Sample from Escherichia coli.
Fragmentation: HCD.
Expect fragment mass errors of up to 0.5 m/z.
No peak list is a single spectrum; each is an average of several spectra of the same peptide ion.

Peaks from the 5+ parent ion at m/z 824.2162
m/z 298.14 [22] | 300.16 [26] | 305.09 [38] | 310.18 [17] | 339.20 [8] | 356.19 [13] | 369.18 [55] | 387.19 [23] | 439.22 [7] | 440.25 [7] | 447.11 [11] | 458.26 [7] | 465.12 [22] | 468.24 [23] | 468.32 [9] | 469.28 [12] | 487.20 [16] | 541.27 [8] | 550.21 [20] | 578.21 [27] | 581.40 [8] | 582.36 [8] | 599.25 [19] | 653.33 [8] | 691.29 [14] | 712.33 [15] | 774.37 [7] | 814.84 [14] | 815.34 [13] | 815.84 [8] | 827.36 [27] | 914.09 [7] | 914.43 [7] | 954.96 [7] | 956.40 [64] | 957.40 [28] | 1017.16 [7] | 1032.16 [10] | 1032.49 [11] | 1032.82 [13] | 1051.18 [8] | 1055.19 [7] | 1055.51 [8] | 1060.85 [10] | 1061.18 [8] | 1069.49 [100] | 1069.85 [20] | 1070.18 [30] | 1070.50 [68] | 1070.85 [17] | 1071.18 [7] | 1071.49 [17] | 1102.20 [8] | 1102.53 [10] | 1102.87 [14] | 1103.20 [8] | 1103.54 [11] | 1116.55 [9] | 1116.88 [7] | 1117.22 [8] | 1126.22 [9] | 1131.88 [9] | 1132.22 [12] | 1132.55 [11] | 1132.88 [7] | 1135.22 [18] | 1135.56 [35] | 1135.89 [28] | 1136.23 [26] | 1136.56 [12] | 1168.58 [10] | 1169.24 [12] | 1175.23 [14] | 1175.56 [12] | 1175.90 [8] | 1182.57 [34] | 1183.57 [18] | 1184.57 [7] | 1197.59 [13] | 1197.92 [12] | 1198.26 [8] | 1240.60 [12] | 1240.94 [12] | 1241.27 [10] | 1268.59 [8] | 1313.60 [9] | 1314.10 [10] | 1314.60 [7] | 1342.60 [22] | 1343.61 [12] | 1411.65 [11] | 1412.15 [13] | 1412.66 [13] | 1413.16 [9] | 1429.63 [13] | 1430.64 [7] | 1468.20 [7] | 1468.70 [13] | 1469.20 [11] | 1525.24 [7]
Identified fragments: y25++ = 1314.10, b3 = 300.16, b4 = 387.19, b12 = 1168.58, y3-H2O = 310.18, y11-NH3 = 1182.57, b4-H2O = 369.18, b5-H2O = 468.24, a5 = 458.26, y11-NH3 M+1 = 1183.57
Call: AVESVGGQLLITADHGNAEQMRDPATGQAHTAHTNLPVPL
Confidence: 0.60